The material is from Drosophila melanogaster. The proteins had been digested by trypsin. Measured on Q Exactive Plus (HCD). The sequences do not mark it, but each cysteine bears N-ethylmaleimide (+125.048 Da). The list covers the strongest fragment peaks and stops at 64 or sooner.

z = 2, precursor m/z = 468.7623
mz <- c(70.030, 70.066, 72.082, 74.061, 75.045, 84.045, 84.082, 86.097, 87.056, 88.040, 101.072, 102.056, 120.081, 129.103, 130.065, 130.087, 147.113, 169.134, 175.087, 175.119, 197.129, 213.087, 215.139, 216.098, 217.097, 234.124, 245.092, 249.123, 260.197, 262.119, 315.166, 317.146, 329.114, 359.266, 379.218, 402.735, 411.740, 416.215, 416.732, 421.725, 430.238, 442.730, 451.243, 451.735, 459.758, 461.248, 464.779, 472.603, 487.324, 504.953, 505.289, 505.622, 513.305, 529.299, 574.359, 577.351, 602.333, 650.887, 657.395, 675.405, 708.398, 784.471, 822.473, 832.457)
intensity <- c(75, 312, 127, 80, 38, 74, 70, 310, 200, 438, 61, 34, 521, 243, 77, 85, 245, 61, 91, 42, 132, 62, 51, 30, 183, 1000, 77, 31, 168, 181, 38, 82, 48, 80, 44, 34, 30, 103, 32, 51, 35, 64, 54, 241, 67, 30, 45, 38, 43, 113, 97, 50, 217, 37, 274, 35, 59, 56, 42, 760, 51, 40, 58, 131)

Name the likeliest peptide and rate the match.
NFTSQVLK - 0.99

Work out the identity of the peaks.
mz,ion
72.082,immonium V
74.061,immonium T
84.045,immonium Q-NH3
84.082,immonium K-NH3
86.097,immonium L/I
87.056,a1
101.072,immonium Q
120.081,immonium F
129.103,y1-H2O
130.087,y1-NH3
147.113,y1
216.098,SQ internal
234.124,a2
245.092,b2-NH3
249.123,FT internal
260.197,y2
262.119,b2
315.166,SQV internal
317.146,TSQ internal
359.266,y3
402.735,y7-H2O 2+
411.740,y7 2+
416.215,TSQV internal
459.758,p-H2O 2+
487.324,y4
574.359,y5
657.395,y6-H2O
675.405,y6
822.473,y7

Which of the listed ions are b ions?
b2.